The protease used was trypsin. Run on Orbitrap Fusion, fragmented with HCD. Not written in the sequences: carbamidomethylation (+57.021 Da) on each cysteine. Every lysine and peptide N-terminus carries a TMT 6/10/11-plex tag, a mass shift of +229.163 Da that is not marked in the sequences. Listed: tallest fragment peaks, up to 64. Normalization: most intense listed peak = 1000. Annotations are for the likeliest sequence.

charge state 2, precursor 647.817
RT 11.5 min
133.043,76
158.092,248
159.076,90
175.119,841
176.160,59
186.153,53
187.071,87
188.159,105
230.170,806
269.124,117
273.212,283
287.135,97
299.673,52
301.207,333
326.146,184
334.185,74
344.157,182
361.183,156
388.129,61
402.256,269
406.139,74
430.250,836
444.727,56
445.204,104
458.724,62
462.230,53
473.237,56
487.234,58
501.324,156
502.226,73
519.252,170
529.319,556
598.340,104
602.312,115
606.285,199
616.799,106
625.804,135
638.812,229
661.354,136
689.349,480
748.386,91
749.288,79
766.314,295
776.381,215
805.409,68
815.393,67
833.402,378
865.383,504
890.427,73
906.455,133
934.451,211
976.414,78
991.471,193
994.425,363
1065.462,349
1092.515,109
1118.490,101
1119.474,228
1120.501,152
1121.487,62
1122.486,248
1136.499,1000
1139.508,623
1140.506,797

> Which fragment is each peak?
175.119 y1 +R
361.183 y3 +GE
462.230 y4 +T
519.252 y5 +G
606.285 y6 +S
766.314 y7 +C
865.383 y8 +V
994.425 y9 +E
301.207 b1 +A
430.250 b2 +E
529.319 b3 +V
689.349 b4 +C
776.381 b5 +S
833.402 b6 +G
934.451 b7 +T
991.471 b8 +G
158.092 y1-NH3
287.135 y2-NH3
344.157 y3-NH3
445.204 y4-NH3
502.226 y5-NH3
749.288 y7-NH3
976.414 y9-H2O
815.393 b6-H2O
273.212 a1
402.256 a2
501.324 a3
661.354 a4
748.386 a5
805.409 a6
906.455 a7
638.812 parent-H2O 2+
159.076 internal-GT
187.071 internal-GE
406.139 internal-CSGT
133.043 imm. C(cam)
230.170 intact tag

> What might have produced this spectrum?
AEVCSGTGER (confidence 99%)

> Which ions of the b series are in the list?
b1, b2, b3, b4, b5, b6, b7 and b8.

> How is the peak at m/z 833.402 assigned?
m/z 833.402 is identified as b6, representing the first 6 residues (AEVCSG), charge 1+.

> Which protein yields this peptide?
Ryanodine receptor 2 (Ryr2, B0LPN4), residues 1068 to 1077.

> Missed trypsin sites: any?
Zero missed sites.